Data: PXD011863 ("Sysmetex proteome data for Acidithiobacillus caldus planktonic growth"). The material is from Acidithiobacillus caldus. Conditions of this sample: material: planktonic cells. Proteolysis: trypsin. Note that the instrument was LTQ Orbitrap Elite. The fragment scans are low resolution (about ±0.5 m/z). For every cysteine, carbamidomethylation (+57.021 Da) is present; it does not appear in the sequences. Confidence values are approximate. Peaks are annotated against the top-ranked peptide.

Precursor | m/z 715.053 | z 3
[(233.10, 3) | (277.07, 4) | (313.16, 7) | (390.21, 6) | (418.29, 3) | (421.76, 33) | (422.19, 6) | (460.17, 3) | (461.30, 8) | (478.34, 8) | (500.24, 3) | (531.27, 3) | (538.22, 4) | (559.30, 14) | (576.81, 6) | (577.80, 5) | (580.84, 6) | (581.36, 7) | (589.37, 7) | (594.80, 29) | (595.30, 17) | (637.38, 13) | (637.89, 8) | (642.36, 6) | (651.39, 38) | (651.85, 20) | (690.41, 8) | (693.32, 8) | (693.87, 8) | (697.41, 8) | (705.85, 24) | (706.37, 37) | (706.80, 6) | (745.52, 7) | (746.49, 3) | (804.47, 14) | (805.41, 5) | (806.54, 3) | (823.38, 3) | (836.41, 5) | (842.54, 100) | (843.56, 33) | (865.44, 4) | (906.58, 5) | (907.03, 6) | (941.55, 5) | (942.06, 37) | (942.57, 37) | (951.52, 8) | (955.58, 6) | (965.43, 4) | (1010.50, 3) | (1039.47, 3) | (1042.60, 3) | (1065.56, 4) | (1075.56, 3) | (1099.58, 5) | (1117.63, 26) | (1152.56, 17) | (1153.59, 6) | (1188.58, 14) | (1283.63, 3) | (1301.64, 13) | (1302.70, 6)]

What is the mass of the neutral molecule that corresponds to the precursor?
Subtract 1.00728 from the m/z and multiply the result by 3: 2142.137 Da.

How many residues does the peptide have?
19 residues.

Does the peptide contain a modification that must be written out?
Negative.

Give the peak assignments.
418.29 y(4)
531.27 y(5) +L
745.52 y(7) +DV
842.54 y(8) +P
421.76 y(8)^2
955.58 y(9) +L
478.34 y(9)^2
906.58 y(16)^2
942.06 y(17)^2 +A
1075.56 b(9)
538.22 b(9)^2
1188.58 b(10) +L
594.80 b(10)^2
1301.64 b(11) +L
651.39 b(11)^2
1283.63 b(11)-18
233.10 a(2)
746.49 y(7)+i
843.56 y(8)+i
1302.70 b(11)+i

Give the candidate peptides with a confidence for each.
FLAYQHEEGLLPDVLSLAK 0.99

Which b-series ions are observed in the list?
b9, b10 and b11.

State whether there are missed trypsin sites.
The peptide contains none.

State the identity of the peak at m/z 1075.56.
The annotation at m/z 1075.56 is b(9), which stands for the first 9 residues (FLAYQHEEG), charge 1+.